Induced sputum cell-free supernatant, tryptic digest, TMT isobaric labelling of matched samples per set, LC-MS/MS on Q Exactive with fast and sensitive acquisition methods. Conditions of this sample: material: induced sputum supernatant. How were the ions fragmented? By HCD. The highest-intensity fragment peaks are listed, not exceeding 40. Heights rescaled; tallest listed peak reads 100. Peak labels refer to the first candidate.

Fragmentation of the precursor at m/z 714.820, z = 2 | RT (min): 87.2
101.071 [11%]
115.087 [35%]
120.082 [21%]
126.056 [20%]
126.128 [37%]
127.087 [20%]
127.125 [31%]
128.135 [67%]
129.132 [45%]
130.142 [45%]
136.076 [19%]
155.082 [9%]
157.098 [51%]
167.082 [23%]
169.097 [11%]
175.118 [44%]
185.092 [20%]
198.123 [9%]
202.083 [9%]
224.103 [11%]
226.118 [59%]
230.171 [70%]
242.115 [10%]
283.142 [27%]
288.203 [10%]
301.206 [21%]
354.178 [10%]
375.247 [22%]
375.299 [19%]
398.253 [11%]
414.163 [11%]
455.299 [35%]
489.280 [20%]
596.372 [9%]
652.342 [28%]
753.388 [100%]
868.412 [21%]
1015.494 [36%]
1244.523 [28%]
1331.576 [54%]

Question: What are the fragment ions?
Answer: {"753.388": "y6", "1331.576": "y12", "157.098": "a2", "175.118": "y1", "1015.494": "y8", "652.342": "y5", "167.082": "b2-H2O", "868.412": "y7", "120.082": "immonium F", "185.092": "b2", "489.280": "y4", "136.076": "immonium Y", "224.103": "b3-H2O", "414.163": "b5", "242.115": "b3", "288.203": "y2", "202.083": "SN internal"}

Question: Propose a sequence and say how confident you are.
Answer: PSGGDFDTYSNIR
How sure: 99%